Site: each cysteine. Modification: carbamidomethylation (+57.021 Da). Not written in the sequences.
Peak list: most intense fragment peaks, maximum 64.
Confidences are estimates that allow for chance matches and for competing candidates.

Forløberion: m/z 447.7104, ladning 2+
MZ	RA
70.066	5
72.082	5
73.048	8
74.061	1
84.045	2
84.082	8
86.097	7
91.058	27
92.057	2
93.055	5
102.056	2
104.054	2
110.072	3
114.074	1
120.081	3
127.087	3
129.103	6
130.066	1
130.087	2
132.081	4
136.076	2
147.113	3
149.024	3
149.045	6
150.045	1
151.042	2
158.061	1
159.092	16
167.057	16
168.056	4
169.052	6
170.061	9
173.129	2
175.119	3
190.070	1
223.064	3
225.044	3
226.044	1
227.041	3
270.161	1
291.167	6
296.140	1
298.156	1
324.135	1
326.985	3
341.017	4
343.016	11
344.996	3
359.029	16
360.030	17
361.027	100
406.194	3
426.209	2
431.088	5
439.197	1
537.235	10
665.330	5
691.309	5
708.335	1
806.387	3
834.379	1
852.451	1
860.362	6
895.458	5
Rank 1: WK[+43.0058]MDGSK
Certainty: 40%
Measured neutral mass: 893.406 Da
Peak assignments: 84.082 K-NH3 immonium; 104.054 M immonium; 129.103 y1-H2O; 130.087 y1-NH3; 147.113 y1; 159.092 W immonium; 291.167 y3; 406.194 y4; 439.197 p-NH3²⁺; 537.235 y5; 691.309 y6-NH3; 708.335 y6

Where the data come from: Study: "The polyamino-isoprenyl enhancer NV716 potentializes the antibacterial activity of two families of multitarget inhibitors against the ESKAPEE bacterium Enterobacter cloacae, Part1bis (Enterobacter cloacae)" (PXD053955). Sample origin: Enterobacter cloacae. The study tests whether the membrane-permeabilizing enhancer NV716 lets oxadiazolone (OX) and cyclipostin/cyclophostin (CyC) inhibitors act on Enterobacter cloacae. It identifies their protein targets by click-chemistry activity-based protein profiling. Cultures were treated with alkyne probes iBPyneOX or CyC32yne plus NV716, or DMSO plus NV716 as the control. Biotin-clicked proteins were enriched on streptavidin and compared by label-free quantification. Sample conditions: strain: ATCC 23355; material: cell lysate; extract: streptavidin enrichment of click-labelled proteins. The sample was digested using trypsin. Spectrometer: Q Exactive Plus. Processing: isotope clusters collapsed and converted to charge 1; other peaks left as measured.